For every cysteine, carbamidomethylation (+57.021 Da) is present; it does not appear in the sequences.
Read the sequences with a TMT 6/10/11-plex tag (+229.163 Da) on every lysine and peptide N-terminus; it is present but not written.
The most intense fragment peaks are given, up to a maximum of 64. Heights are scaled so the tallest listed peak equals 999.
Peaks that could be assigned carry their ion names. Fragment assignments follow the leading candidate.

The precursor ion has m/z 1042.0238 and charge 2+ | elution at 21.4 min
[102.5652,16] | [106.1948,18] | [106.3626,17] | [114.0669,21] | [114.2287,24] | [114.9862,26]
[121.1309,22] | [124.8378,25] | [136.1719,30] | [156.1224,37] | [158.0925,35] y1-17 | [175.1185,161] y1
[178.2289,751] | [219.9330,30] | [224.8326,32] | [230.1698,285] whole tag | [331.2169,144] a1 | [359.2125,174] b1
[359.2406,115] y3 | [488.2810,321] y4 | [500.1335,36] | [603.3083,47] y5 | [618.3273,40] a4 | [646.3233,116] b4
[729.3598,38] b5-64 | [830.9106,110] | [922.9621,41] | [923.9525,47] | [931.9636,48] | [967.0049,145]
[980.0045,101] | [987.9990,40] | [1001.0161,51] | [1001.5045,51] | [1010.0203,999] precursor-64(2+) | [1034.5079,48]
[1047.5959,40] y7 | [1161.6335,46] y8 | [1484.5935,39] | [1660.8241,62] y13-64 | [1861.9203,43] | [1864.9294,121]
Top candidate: EGTEM(+15.99)ENSKDELAR
Confidence in the match: very strong
Other contenders: none in contention
Calculated mass: 2082.0305 Da
Explained intensity: 57%
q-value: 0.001
Protein match: Nucleotide exchange factor SIL1 (Sil1, Q6P6S4)
Protein positions: 144-157
Species: Rattus norvegicus

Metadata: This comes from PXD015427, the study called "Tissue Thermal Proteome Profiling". The sample analysed here came from Rattus norvegicus. Heated tissue or blood lysates processed with modified SP3, trypsin digestion, TMT10 labelling; shotgun LC-MS/MS on Q Exactive and Orbitrap Fusion Lumos. The proteins were cleaved with trypsin. Fragmentation was carried out by HCD.